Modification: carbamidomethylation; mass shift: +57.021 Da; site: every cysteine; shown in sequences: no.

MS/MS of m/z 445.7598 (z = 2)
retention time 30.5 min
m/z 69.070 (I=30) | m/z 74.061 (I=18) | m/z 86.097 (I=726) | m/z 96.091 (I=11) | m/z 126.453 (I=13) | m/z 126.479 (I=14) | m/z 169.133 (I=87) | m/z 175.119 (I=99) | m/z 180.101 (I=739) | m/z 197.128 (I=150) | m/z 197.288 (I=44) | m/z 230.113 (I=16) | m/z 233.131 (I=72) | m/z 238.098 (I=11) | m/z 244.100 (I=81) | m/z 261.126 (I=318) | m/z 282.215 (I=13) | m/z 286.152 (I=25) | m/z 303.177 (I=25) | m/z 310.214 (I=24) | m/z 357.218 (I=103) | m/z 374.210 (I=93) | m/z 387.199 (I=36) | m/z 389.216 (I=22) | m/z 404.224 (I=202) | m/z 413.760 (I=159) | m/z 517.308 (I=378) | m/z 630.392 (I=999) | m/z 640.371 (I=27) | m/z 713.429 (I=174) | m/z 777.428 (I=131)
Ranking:
#1 IM[Oxidation]LLTQR, confident, 99%
PTMs: oxidation on M2 | Molecular formula: C38H71N11O11S | Theoretical neutral mass: 889.5055 Da | Bonds covered: 6 of 6 | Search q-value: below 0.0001 | Organism: Sordaria macrospora | Measured neutral mass: 889.505 Da | Order not shown by the fragments: none
Peak labels: y5 = 630.392, imm. L/I = 86.097, y4 = 517.308, b2 = 261.126, y3 = 404.224, y6-64 = 713.429, parent-64^2 = 413.760, b2-64 = 197.128, y6 = 777.428, y6-64^2 = 357.218, y1 = 175.119, b3 = 374.210, a2 = 233.131, y3-17 = 387.199, y2 = 303.177, y2-17 = 286.152, b3-64 = 310.214, y6^2 = 389.216, imm. T = 74.061, TQ internal = 230.113

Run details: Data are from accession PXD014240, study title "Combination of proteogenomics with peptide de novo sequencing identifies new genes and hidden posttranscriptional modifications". The material is from Sordaria macrospora. Conditions of this sample: strain: R19027 (wild type); genotype: wild type; genome: PRJNA391581; material: mycelium; time: 7 days; medium: BMM liquid medium; method: trypsin digestion, pH 8. Digestion protease: trypsin.